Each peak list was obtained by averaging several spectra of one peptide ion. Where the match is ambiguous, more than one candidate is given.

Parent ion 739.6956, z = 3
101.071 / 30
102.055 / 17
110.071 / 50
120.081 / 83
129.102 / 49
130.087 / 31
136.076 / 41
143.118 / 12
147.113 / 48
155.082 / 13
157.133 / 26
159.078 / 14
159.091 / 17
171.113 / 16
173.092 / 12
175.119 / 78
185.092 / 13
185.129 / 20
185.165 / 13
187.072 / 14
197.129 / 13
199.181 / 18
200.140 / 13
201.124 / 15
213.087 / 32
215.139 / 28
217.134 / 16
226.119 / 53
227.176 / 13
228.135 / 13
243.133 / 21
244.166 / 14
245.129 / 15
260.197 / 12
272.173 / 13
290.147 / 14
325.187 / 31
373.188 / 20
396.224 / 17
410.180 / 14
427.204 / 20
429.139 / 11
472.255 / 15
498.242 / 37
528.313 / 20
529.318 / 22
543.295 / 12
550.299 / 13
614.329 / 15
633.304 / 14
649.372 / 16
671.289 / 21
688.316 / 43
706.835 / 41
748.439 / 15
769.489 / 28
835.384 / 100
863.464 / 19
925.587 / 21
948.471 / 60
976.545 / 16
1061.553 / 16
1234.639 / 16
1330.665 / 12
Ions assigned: [(175.119, "y1 +R"), (290.147, "y2 +D"), (427.204, "y3 +H"), (498.242, "y4 +A"), (688.316, "y5 +W(kyn)"), (835.384, "y6 +F"), (948.471, "y7 +I"), (1061.553, "y8 +I"), (1330.665, "y11 +GPD"), (245.129, "b2 +FP"), (373.188, "b3 +Q"), (472.255, "b4 +V"), (543.295, "b5 +A"), (614.329, "b6 +A"), (410.180, "y3-NH3"), (671.289, "y5-NH3"), (217.134, "a2"), (143.118, "VA-CO internal"), (155.082, "GP internal"), (159.078, "TG internal"), (171.113, "VA internal"), (173.092, "AT internal"), (185.092, "PD-CO internal"), (199.181, "II-CO internal"), (200.140, "QV-CO internal"), (213.087, "PD internal"), (226.119, "PQ internal"), (227.176, "II internal"), (228.135, "QV internal"), (325.187, "PQV internal"), (396.224, "PQVA internal"), (101.071, "Imm-Q"), (110.071, "Imm-H"), (120.081, "Imm-F"), (159.091, "Imm-W")]
Suggested sequence: FPQVAATGDGPDIIFW(kyn)AHDR, probability 99%
Mods: oxidation to kynurenine on W16
Molecular formula: C101H145N27O30
Backbone bonds with an ion: 14 of 19
Organism: Escherichia coli
Residues whose order the peaks leave open: F1-P2, T7-D9, G10-D12

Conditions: organism=Escherichia coli. Fragmentation type: HCD.